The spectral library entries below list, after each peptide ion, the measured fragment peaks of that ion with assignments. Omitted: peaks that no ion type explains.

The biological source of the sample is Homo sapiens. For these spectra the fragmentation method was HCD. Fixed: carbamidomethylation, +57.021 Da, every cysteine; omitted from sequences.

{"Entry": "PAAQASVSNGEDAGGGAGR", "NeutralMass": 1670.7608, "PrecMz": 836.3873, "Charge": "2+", "peaks": [[169.097, 599, "b2"], [175.120, 82, "y1"], [200.103, 93, "internal-AQ"], [240.134, 444, "b3"], [243.108, 87, "internal-AGGG"], [271.138, 86, "internal-AAQ"], [368.193, 383, "b4"], [411.238, 97, "a5"], [439.229, 129, "b5"], [545.278, 667, "y7"], [660.306, 350, "y8"], [846.370, 188, "y10"], [960.414, 174, "y11"], [1047.447, 999, "y12"], [1233.546, 575, "y14"]]}
Estimated confidence: high, 99%